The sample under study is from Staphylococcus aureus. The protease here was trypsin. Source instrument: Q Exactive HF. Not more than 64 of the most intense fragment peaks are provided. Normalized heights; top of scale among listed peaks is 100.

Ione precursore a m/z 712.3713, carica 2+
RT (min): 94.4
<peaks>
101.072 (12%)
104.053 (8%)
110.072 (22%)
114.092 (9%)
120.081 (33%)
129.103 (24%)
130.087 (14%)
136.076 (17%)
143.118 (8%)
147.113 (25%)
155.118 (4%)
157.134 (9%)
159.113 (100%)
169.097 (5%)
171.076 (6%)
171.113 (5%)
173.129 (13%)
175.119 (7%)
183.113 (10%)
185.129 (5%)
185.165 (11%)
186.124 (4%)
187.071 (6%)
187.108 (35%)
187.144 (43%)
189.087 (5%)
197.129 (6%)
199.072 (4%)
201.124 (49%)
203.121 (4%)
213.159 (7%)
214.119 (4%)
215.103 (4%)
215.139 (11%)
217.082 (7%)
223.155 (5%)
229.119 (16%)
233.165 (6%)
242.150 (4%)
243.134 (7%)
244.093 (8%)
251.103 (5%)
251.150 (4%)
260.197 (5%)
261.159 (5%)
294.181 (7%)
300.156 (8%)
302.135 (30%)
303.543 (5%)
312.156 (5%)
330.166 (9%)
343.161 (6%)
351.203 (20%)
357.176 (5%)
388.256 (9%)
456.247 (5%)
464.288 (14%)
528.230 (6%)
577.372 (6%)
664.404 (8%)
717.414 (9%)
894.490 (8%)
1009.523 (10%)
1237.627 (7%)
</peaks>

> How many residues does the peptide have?
13 residues.

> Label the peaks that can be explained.
147.113: y1+, 294.181: y2+, 351.203: y3+, 464.288: y4+, 577.372: y5+, 664.404: y6+, 894.490: y8+, 1009.523: y9+, 1237.627: y11+, 187.108: b2+, 302.135: b3+, 129.103: y1-H2O+, 130.087: y1-NH3+, 169.097: b2-H2O+, 159.113: a2+, 143.118: LG-CO internal, 171.113: LG internal, 173.129: SL-CO internal, 183.113: SL-H2O internal, 189.087: DT-CO internal, 199.072: DT-H2O internal, 201.124: SL internal, 215.103: VD internal, 217.082: DT internal, 229.119: DL internal, 312.156: LDT-H2O internal, 330.166: LDT internal, 120.081: immonium F

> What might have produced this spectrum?
SVDLDTESLLGFK
How sure: 0.99

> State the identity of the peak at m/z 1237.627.
At m/z 1237.627: y11+, corresponding to the last 11 residues (DLDTESLLGFK), charge 1+.